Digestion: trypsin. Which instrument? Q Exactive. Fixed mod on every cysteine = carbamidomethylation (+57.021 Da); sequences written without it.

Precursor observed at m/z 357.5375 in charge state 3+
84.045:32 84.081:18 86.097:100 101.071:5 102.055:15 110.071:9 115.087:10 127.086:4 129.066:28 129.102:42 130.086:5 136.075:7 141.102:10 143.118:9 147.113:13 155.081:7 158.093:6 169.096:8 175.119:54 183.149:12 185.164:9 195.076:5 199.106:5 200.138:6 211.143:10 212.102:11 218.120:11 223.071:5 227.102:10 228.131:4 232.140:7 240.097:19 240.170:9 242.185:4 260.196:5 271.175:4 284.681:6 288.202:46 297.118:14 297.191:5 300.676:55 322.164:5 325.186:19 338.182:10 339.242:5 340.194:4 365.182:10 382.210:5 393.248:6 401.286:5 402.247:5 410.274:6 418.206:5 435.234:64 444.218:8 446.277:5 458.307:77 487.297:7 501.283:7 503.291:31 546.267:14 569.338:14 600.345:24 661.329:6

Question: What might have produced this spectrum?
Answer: {"LKPAPEPYR": "98%"}

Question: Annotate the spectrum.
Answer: 86.10 immonium L/I; 435.23 y3; 175.12 y1; 84.05 immonium E-H2O; 84.08 immonium K-NH3; 102.06 immonium E; 546.27 y4-H2O; 218.12 y3++; 338.18 y2; 136.08 immonium Y; 661.33 y5; 410.27 b4; 393.25 b4-NH3; 158.09 y1-NH3; 339.24 b3; 297.19 internal KPA; 418.21 y3-NH3; 322.16 y5-H2O++; 242.19 b2